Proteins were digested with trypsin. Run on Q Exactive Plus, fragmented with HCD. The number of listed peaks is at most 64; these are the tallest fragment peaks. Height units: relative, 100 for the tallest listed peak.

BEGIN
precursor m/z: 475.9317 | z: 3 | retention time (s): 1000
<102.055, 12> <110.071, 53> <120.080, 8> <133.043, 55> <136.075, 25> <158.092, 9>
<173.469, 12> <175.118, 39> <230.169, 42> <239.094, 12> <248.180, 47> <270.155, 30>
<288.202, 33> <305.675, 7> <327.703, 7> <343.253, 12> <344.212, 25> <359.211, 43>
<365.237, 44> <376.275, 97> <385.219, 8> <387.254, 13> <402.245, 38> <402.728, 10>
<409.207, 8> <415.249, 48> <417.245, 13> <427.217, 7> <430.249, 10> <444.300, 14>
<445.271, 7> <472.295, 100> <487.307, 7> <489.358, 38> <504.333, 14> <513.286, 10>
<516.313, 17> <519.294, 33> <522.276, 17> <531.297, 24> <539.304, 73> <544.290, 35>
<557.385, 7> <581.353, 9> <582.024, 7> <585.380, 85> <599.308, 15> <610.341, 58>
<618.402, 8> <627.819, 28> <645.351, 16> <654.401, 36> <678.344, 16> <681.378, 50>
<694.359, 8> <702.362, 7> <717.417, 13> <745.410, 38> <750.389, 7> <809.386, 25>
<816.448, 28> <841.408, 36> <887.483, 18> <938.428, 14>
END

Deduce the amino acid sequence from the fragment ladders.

Precursor record: m/z 475.9317 | charge 3+ | neutral mass 1424.773 Da.

y ions read from the C-terminal end; the starting point is water plus a proton (19.018):
y1 175.118: +156.100 = R
y2 288.202: +113.084 = L/I
y3 402.245: +114.043 = N
y4 539.304: +137.059 = H
y5 610.341: +71.037 = A
y6 681.378: +71.037 = A
y7 841.408: +160.030 = C(+57.02)
What is left from the last y ion to MH+: 584.37 = a stretch that the mass alone does not identify

Series: b; read from: N-terminus; start: a proton (1.007):
b1 359.211: +358.204 = E with the terminal +229.16
b2 472.295: +113.084 = L/I
b3 585.380: +113.085 = L/I
b4 745.410: +160.030 = C(+57.02)
b5 816.448: +71.038 = A
b6 887.483: +71.035 = A

For the matched peptide, (tmt)-EILC(cam)AAHNLR, the calculated mass is 1424.776 Da. The masses do not tell L from I, so that choice is not read from the ladders.

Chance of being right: 99%
Marked peaks:
mz,ion
102.055,Imm-E
110.071,Imm-H
133.043,Imm-C(cam)
158.092,y1-NH3
175.118,y1
230.169,tag ion
270.155,y4++
288.202,y2
305.675,y5++
359.211,b1
385.219,y3-NH3
402.245,y3
444.300,a2
472.295,b2
522.276,y4-NH3
539.304,y4
557.385,a3
585.380,b3
610.341,y5
681.378,y6
717.417,a4
745.410,b4
816.448,b5
841.408,y7
887.483,b6